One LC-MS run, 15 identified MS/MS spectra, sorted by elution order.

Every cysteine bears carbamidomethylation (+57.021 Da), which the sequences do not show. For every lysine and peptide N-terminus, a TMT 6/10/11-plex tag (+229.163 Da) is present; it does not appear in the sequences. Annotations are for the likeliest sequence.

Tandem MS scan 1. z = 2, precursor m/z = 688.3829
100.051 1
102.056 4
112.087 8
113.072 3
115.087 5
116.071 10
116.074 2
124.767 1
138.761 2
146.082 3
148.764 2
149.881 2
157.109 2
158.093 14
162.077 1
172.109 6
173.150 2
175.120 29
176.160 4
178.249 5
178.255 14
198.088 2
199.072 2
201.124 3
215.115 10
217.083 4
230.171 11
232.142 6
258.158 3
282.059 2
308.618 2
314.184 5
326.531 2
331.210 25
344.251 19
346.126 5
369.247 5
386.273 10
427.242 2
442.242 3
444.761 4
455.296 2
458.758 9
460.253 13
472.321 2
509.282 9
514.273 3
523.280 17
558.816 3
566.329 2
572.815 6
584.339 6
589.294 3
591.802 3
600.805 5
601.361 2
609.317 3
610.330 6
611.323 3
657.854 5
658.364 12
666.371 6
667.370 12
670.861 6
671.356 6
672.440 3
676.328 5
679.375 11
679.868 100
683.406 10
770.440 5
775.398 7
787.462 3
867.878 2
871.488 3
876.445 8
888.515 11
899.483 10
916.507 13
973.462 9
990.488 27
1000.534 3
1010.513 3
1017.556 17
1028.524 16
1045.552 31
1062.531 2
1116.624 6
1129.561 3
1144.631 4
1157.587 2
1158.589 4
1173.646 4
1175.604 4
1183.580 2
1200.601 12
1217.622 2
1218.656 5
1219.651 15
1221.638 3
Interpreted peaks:
679.868  prec-NH3^2+
1045.552  b7
175.120  y1
990.488  y9
331.210  y3
523.280  b7^2+
1017.556  a7
1028.524  b7-NH3
158.093  y1-NH3
460.253  y4
916.507  b6
679.375  prec-H2O^2+
888.515  a6
230.171  intact tag
215.115  y2-NH3
386.273  b1
899.483  b6-NH3
683.406  b4-NH3
458.758  b6^2+
973.462  y9-NH3
112.087  imm(R-NH3)
876.445  y8
775.398  y7
584.339  b3-NH3
1116.624  a8
572.815  b8^2+
232.142  y2
314.184  y3-NH3
346.126  int SEE
770.440  b5-NH3
676.328  y6
102.056  imm(E)
1144.631  b8
217.083  int SE
442.242  y4-H2O
201.124  int TV
787.462  b5
514.273  b7-H2O^2+
589.294  y5
601.361  b3
157.109  y1-H2O
472.321  a2
199.072  int SE-H2O
Likeliest peptide: RNTVSEEVGR
Conf.: 0.99

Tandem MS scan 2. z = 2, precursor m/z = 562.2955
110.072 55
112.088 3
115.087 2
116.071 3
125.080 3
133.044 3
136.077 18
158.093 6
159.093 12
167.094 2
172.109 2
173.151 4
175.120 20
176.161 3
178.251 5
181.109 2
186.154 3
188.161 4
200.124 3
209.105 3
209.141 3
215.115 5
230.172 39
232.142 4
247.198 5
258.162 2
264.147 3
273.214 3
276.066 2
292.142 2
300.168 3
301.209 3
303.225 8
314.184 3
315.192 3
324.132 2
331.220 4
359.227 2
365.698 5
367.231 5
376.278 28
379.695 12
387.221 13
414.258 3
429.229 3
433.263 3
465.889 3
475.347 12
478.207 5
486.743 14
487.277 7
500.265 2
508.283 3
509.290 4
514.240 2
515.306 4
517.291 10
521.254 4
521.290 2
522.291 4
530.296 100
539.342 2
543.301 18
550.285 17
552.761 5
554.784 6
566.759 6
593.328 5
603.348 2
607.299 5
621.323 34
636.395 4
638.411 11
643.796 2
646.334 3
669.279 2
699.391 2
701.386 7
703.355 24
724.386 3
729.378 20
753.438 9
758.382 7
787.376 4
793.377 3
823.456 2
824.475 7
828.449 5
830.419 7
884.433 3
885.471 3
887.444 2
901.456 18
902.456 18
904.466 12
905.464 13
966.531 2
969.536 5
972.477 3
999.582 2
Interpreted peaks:
530.296  prec-CH4SO^2+
230.172  intact tag
175.120  y1
729.378  b4-CH4SO
543.301  b3-CH4SO
159.093  imm(W)
517.291  y4
303.225  a1
158.093  y1-NH3
828.449  b5-CH4SO
215.115  y2-NH3
607.299  b3
331.220  b1
232.142  y2
646.334  y5
414.258  b2-CH4SO
885.471  b6-CH4SO
112.088  imm(R-NH3)
793.377  b4
314.184  y3-NH3
500.265  y4-NH3
Likeliest peptide: TM[Oxidation]EWVGR
Conf.: 0.90

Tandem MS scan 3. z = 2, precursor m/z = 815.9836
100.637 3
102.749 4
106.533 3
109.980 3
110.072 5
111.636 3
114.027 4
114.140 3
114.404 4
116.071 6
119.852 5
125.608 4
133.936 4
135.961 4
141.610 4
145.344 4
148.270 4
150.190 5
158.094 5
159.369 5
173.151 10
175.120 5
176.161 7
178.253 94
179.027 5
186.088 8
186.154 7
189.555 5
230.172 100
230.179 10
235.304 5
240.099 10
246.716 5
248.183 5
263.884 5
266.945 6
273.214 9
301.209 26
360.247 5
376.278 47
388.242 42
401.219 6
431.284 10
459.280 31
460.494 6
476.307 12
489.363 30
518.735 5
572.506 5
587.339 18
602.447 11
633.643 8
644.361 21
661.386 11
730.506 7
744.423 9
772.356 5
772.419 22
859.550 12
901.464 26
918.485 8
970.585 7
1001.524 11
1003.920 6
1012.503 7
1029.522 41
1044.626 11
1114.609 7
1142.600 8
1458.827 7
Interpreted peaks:
230.172  intact tag
376.278  y1
388.242  b2
1029.522  b8
459.280  b3
489.363  y2
901.464  b7
301.209  b1
772.419  b6
644.361  b5
587.339  b4
859.550  y5
602.447  y3
1001.524  a8
1044.626  y7
431.284  a3
273.214  a1
744.423  a6
186.088  int QG
1142.600  b9
1114.609  a9
730.506  y4
970.585  y6-NH3
1012.503  b8-NH3
158.094  int QG-CO
360.247  a2
Likeliest peptide: ASAQGQEQLLK
Conf.: 0.99

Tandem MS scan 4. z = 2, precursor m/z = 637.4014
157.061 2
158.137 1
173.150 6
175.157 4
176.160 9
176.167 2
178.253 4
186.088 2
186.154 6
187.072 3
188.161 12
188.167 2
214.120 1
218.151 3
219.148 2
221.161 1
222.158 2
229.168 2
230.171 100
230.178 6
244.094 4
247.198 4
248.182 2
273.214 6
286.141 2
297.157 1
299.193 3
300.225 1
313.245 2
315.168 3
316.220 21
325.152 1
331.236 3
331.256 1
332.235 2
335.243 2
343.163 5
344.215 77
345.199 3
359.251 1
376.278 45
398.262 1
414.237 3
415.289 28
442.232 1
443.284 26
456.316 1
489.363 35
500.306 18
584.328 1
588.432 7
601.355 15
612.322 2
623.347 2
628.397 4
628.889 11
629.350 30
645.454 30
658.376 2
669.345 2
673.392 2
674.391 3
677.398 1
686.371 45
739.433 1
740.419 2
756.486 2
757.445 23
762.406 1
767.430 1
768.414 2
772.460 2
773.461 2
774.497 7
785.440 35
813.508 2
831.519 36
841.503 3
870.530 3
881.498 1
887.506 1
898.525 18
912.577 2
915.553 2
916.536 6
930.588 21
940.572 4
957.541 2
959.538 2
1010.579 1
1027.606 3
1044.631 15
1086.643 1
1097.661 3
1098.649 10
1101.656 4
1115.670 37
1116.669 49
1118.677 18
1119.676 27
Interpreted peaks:
230.171  intact tag
344.215  b1
376.278  y1
686.371  b5
831.519  y6
785.440  b6
489.363  y2
645.454  y4
629.350  b4
415.289  a2
443.284  b2
757.445  a6
930.588  y7
316.220  a1
500.306  b3
898.525  b7
601.355  a4
628.889  prec-NH3^2+
588.432  y3
774.497  y5
343.163  int VGEG
244.094  int GEG
628.397  prec-H2O^2+
870.530  a7
187.072  int GE
669.345  b5-NH3
756.486  y5-H2O
286.141  int VGE
612.322  b4-NH3
658.376  a5
768.414  b6-NH3
912.577  y7-H2O
813.508  y6-H2O
767.430  b6-H2O
881.498  b7-NH3
359.251  y1-NH3
Likeliest peptide: NVGEGVLK
Conf.: 0.99

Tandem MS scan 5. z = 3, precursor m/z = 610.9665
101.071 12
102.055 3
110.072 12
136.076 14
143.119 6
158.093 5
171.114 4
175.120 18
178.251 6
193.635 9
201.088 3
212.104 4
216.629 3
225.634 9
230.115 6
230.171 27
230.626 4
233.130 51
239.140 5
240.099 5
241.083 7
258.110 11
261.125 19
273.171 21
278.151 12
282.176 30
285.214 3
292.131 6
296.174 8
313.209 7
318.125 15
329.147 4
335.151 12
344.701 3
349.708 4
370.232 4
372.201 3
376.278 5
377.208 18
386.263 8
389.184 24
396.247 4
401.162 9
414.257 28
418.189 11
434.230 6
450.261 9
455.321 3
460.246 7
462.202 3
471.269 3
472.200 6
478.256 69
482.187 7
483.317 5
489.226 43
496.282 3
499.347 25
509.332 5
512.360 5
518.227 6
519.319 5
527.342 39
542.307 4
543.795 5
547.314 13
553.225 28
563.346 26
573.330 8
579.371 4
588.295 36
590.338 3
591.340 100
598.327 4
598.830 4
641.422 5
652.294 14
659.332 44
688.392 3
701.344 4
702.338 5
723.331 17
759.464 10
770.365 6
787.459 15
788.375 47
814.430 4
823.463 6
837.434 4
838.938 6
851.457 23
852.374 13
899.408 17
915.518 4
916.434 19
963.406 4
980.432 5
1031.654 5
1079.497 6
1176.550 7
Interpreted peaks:
591.340  b3
478.256  b2
788.375  y7-CH4SO
659.332  y6-CH4SO
489.226  y4-CH4SO
527.342  b3-CH4SO
588.295  y5-CH4SO
414.257  b2-CH4SO
553.225  y4
230.171  intact tag
563.346  a3
389.184  int PYQ
851.457  b5
916.434  y8-CH4SO
175.120  y1
377.208  b1
723.331  y6
318.125  y2-NH3
787.459  b5-CH4SO
136.076  imm(Y)
652.294  y5
852.374  y7
335.151  y2
101.071  imm(Q)
418.189  y3-CH4SO
450.261  a2
573.330  b3-H2O
460.246  b2-H2O
1176.550  y10-CH4SO
482.187  y3
518.227  int PYQE
823.463  a5
1079.497  y9-CH4SO
980.432  y8
158.093  y1-NH3
329.147  int QEA
915.518  b6-CH4SO
963.406  y8-NH3
102.055  imm(E)
688.392  b4
Likeliest peptide: M[Oxidation]TIPYQEAVAM[Oxidation]CR
Conf.: 0.99

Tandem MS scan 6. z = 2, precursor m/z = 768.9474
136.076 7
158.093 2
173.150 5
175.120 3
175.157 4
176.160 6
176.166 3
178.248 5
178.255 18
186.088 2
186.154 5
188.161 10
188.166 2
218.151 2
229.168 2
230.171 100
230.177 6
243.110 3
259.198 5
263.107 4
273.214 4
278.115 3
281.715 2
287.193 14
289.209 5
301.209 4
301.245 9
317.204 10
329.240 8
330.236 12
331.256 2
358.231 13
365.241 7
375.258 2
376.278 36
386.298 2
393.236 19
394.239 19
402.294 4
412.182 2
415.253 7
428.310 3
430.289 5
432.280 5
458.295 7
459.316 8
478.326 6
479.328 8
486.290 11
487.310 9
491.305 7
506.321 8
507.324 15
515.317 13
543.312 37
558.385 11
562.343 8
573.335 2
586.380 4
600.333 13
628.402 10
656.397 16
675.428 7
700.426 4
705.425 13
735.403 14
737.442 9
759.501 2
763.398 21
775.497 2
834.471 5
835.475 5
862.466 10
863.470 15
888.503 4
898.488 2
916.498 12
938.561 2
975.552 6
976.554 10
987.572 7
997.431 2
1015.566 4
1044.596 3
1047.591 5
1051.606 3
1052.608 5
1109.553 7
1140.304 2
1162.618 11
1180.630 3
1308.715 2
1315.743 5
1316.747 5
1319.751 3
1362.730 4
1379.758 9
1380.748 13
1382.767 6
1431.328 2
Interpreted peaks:
230.171  intact tag
543.312  b4
376.278  y1
763.398  b6
287.193  b1
735.403  a6
600.333  b5
515.317  a4
358.231  b2
330.236  a2
486.290  b3
862.466  b7
562.343  y3
491.305  y2
675.428  y4
136.076  imm(Y)
458.295  a3
975.552  b8
835.475  a7 isotope
834.471  a7
259.198  a1
243.110  int QGG
278.115  int GGY
1051.606  y8
Likeliest peptide: GAQGGYVLADK
Conf.: 0.99

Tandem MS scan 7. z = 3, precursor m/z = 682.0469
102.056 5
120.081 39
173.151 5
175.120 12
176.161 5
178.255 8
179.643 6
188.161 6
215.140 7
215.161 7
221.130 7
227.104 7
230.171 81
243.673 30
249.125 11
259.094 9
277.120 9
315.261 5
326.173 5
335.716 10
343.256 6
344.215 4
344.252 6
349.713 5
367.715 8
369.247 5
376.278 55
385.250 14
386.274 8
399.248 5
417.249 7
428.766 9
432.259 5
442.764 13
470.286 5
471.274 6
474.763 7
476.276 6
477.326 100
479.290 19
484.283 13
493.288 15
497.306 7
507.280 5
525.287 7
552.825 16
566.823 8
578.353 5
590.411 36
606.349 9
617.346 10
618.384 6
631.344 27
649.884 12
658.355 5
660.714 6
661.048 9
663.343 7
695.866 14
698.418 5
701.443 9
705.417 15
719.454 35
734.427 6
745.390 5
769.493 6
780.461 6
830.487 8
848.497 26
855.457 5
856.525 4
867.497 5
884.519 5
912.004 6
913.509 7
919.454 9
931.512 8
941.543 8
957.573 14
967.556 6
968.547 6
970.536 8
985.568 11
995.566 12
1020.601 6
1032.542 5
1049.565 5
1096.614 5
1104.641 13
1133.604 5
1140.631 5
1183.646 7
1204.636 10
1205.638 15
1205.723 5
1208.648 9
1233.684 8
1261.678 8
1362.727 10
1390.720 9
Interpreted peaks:
477.326  y2
230.171  intact tag
376.278  y1
120.081  imm(F)
590.411  y3
719.454  y4
848.497  y5
995.566  y6
985.568  b7-CH4SO
701.443  y4-H2O
1390.720  b10-CH4SO
661.048  prec-CH4SO^3+ isotope
1261.678  b9-CH4SO
830.487  y5-H2O
386.274  b1
525.287  b7^2+
663.343  b9^2+
474.763  b6^2+
1183.646  y8
497.306  b2-NH3
660.714  prec-CH4SO^3+
1096.614  y7
102.056  imm(E)
1049.565  b7
698.418  b4-CH4SO
1032.542  b7-NH3
745.390  b4-NH3
884.519  b6-CH4SO
Likeliest peptide: RQM[Oxidation]TVSTFEEITK
Conf.: 0.99

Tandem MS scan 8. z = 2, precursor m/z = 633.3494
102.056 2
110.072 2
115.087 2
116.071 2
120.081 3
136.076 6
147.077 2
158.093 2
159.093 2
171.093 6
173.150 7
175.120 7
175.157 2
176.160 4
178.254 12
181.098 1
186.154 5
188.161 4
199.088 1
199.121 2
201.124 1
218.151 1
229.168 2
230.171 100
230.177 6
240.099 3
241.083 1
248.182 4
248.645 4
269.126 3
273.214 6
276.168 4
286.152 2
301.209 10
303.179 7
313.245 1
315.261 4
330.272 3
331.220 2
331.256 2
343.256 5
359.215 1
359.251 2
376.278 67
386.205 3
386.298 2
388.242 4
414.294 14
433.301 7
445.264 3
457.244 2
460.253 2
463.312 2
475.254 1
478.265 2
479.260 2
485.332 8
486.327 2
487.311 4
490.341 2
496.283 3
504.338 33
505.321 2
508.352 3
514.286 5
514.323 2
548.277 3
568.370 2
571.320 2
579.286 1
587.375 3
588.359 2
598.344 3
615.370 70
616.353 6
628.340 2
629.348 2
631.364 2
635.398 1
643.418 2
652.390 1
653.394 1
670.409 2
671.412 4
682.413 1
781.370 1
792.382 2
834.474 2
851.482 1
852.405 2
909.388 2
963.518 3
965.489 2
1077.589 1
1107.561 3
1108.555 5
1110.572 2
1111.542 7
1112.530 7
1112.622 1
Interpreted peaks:
230.171  intact tag
414.294  b2
301.209  b1
485.332  b3
303.179  y2
175.120  y1
273.214  a1
136.076  imm(Y)
671.412  b4
963.518  b6
158.093  y1-NH3
852.405  y6
286.152  y2-NH3
643.418  a4
159.093  imm(W)
386.298  a2
965.489  y7
834.474  b5
102.056  imm(E)
653.394  b4-H2O
781.370  y5
Likeliest peptide: AIAWYEQR
Conf.: 0.90

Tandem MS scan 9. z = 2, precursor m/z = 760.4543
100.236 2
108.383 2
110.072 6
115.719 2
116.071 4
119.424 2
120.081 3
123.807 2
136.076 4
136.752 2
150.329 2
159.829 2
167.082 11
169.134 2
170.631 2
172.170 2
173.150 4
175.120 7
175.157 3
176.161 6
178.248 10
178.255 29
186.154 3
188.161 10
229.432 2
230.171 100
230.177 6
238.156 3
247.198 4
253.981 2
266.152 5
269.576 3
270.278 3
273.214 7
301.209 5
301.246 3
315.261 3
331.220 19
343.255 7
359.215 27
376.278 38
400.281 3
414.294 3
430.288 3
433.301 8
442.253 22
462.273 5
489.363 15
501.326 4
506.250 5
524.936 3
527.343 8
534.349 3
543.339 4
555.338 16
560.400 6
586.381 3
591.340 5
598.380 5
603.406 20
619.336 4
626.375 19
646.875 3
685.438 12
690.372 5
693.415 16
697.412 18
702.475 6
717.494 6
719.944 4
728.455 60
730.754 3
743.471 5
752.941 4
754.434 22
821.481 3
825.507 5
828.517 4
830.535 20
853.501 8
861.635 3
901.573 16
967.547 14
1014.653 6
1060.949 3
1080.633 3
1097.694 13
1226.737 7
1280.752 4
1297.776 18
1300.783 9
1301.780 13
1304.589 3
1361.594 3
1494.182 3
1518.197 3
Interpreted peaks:
230.171  intact tag
728.455  prec-CH4SO^2+
376.278  y1
359.215  b1
442.253  b2-CH4SO
754.434  b6-CH4SO
830.535  y6
603.406  y3
626.375  b4-CH4SO
331.220  a1
697.412  b5-CH4SO
555.338  b3-CH4SO
901.573  y7
489.363  y2
967.547  b8-CH4SO
1097.694  y9-CH4SO
853.501  b7-CH4SO
1014.653  y8
702.475  y4
591.340  a3
690.372  b4
506.250  b2
619.336  b3
586.381  y3-NH3
1080.633  b9-CH4SO
Likeliest peptide: EM[Oxidation]LAAGVNLK
Conf.: 0.99

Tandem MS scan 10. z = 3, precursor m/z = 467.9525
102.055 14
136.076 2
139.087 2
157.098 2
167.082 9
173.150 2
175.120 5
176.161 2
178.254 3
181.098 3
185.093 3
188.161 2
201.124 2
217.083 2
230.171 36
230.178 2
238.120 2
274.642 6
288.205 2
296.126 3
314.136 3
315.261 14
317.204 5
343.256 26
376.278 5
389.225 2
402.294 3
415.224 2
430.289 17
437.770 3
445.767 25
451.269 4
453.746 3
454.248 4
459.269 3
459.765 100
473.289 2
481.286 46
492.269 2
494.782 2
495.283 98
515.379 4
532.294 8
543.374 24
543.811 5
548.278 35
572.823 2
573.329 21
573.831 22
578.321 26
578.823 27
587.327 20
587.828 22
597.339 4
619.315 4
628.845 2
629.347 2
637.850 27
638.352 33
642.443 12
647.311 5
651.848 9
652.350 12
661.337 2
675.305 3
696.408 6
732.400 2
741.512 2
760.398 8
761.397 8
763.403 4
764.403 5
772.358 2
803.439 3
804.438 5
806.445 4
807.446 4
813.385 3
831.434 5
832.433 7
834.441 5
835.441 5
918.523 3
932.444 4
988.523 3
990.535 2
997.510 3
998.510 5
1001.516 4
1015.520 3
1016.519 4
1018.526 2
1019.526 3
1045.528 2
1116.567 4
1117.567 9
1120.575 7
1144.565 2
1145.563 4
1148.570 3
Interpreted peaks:
230.171  intact tag
543.374  b3
430.289  b2
102.055  imm(E)
642.443  b4
532.294  y4
696.408  y6-CH4SO
175.120  y1
317.204  b1
597.339  y5-CH4SO
515.379  a3
402.294  a2
288.205  y2
741.512  b5
661.337  y5
Likeliest peptide: SLLVVEPM[Oxidation]LR
Conf.: 0.90

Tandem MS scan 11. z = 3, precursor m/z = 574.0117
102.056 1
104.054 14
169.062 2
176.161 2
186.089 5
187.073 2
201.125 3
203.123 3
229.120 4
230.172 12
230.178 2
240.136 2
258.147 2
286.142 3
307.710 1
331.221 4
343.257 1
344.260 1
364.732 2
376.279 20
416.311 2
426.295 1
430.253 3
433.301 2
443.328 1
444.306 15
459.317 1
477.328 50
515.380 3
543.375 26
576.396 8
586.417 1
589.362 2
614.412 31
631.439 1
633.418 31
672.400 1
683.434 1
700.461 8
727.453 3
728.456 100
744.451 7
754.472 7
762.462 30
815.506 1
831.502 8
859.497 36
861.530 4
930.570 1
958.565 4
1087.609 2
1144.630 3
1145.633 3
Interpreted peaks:
728.456  b5
477.328  y2
859.497  b6
614.412  b4
633.418  y4
762.462  y5
543.375  b3
376.279  y1
444.306  b2
104.054  imm(M)
230.172  intact tag
700.461  a5
831.502  a6
576.396  y3
744.451  y5-H2O
186.089  int AN
331.221  b1
958.565  b7
861.530  y6
229.120  int VE
201.125  int VT
1145.633  b9 isotope
1144.630  b9
515.380  a3
286.142  int VEG
187.073  int EG
240.136  int GVT-H2O
169.062  int EG-H2O
416.311  a2
1087.609  b8
258.147  int GVT
426.295  b2-H2O
459.317  y2-H2O
586.417  a4
102.056  imm(E)
930.570  a7
Likeliest peptide: TLVANMVEGVTK
Conf.: 0.99

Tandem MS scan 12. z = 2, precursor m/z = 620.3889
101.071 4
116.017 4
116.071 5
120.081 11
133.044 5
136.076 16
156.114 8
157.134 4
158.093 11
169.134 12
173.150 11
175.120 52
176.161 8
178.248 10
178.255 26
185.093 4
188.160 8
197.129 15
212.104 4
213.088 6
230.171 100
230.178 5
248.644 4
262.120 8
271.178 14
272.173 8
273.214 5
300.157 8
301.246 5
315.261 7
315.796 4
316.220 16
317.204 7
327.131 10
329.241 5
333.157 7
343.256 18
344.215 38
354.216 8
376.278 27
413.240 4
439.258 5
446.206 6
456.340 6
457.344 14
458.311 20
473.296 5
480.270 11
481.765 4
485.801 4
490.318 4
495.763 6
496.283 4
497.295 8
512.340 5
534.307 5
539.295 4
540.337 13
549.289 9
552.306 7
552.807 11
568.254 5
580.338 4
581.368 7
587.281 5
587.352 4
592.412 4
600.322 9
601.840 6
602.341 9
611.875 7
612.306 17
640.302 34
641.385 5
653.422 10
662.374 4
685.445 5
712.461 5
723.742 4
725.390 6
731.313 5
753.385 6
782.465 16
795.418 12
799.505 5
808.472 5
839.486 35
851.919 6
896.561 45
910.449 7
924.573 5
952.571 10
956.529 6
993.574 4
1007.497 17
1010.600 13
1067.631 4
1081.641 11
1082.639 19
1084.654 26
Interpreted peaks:
230.171  intact tag
175.120  y1
896.561  y8
344.215  b1
839.486  b6
458.311  y4
782.465  b5
316.220  a1
271.178  y2-NH3
540.337  b3
158.093  y1-NH3
952.571  b7
653.422  b4
300.157  int LEG
611.875  prec-NH3^2+
924.573  a7
799.505  y7
439.258  int PVLE
512.340  a3
587.352  y5
496.283  int PVLEG
413.240  int LEGL
Likeliest peptide: NPVLEGLLR
Conf.: 0.99

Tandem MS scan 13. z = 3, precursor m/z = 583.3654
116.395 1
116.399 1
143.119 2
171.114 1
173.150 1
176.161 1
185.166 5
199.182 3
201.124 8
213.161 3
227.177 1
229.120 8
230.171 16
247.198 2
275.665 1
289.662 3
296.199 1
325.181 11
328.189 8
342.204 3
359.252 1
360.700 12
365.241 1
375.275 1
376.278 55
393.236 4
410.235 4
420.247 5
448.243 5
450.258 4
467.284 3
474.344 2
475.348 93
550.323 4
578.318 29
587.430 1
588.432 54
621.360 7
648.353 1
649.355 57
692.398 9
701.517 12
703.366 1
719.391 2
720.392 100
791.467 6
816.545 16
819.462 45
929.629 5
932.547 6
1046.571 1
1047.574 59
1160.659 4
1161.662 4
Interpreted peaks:
720.392  b5
475.348  y2
1047.574  b8
649.355  b4
376.278  y1
588.432  y3
819.462  b6
578.318  b3
230.171  intact tag
816.545  y5
701.517  y4
692.398  a5
229.120  int LD
201.124  int LD-CO
328.189  int VLD
621.360  a4
791.467  a6
932.547  b7
185.166  int VL-CO
929.629  y6
550.323  a3
393.236  b1
1161.662  b9 isotope
450.258  b2
1160.659  b9
199.182  int II-CO
342.204  int LDI
213.161  int VL
143.119  int AV-CO
365.241  a1
703.366  b5-NH3
171.114  int AV
227.177  int II
359.252  y1-NH3
Likeliest peptide: YGQAAVLDIIVK
Conf.: 0.99

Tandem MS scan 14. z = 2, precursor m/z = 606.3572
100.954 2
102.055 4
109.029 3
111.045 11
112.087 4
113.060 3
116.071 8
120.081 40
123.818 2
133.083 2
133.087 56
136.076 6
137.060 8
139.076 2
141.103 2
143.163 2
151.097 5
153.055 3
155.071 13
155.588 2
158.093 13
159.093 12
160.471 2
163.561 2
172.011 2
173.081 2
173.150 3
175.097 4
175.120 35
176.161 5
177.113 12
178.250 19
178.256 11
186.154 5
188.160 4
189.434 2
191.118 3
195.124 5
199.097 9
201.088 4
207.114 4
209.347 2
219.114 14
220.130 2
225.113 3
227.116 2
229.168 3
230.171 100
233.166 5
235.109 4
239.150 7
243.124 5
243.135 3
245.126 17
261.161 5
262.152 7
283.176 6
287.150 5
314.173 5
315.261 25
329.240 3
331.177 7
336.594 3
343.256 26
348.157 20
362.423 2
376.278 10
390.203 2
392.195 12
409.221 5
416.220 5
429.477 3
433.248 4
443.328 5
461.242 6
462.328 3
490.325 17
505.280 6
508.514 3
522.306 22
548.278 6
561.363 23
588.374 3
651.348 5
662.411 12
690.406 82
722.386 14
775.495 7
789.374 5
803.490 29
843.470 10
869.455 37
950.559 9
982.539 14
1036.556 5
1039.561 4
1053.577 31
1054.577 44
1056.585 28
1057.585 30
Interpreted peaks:
230.171  intact tag
690.406  b4
120.081  imm(F)
869.455  y7
175.120  y1
803.490  b5
343.256  b1
315.261  a1
561.363  b3
522.306  y4
348.157  int FAE
490.325  b2
245.126  y2-NH3
722.386  y6
158.093  y1-NH3
392.195  y3-NH3
662.411  a4
950.559  b6
775.495  a5
262.152  y2
461.242  int FAEI
505.280  y4-NH3
314.173  int AEI
409.221  y3
651.348  y5
112.087  imm(R-NH3)
102.055  imm(E)
462.328  a2
390.203  int EIF
Likeliest peptide: IFAEIFSR
Conf.: 0.99

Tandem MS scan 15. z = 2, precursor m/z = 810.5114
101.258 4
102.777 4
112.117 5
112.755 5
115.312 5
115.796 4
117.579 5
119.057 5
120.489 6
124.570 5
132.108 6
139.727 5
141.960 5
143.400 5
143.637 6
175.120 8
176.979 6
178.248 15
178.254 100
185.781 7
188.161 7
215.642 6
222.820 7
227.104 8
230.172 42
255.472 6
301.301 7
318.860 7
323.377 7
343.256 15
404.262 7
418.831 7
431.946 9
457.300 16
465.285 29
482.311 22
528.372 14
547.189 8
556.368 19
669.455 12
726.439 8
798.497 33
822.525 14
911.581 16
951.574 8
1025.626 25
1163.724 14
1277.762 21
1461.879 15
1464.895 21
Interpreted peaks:
230.172  intact tag
798.497  b5
465.285  y4-NH3
1025.626  b7
482.311  y4
1277.762  y11
556.368  b3
457.300  b2
911.581  b6
343.256  b1
528.372  a3
822.525  y7
1163.724  y10
669.455  b4
951.574  y8
175.120  y1
Likeliest peptide: LNVIEINIPPLR
Conf.: 0.99

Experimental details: The origin of the sample is Desulfitobacterium hafniense DCB-2. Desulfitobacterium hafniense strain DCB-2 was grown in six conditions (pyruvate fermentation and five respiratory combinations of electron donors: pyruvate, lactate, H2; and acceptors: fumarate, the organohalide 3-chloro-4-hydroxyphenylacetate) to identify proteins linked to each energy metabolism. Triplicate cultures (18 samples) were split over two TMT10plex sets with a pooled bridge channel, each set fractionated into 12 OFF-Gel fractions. Sample details: strain: DCB-2; material: cells; extract: OFF-Gel peptide fraction; fraction: 07. Digestion: trypsin. Instrument: Orbitrap Fusion Lumos; fragmentation: HCD.